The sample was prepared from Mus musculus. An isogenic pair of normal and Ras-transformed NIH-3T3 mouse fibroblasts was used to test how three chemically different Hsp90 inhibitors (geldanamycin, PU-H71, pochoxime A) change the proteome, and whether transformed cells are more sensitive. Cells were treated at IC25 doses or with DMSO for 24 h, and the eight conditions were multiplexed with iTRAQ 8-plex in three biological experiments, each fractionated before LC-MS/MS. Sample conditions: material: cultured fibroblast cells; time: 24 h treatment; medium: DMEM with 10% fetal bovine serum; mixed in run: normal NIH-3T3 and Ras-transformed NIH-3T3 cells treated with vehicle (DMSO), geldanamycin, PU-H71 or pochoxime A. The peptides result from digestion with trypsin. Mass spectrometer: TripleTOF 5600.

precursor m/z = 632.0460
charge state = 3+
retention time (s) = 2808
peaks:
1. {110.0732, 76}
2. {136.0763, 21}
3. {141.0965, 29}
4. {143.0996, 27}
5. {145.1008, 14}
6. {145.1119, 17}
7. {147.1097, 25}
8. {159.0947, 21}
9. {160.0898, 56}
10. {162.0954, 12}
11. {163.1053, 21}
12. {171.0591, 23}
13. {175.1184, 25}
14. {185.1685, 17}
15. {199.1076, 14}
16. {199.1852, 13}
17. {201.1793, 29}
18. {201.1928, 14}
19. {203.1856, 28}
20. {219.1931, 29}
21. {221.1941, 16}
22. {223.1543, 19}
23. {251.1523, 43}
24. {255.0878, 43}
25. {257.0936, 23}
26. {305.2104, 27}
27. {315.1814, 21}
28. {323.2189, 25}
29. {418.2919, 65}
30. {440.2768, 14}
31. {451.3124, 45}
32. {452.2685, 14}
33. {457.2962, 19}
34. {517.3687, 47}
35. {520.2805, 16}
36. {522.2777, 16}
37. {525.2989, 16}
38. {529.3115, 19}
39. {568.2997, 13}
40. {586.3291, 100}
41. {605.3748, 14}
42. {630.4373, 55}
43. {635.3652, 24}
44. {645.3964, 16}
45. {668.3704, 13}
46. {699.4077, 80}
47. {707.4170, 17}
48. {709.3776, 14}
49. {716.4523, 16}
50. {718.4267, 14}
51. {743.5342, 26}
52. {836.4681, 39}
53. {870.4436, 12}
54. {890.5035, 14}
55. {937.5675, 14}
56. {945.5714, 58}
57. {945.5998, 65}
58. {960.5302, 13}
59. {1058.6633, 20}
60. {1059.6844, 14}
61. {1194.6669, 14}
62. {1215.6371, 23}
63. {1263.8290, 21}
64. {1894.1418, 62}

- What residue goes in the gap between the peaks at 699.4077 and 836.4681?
  Measured gap 137.0604 versus residue mass 137.0589: a match to histidine (H).

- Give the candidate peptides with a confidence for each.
  (itraq8)-IVLLSDIHLGPTVGR [99%]

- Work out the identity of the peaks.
  175.1184 is y1 | 529.3115 is y5 | 586.3291 is y6 | 699.4077 is y7 | 836.4681 is y8 | 418.2919 is b1 | 517.3687 is b2 | 630.4373 is b3 | 743.5342 is b4 | 945.5998 is b6 | 1058.6633 is b7 | 1894.1418 is p | 110.0732 is immonium H | 305.2104 is intact tag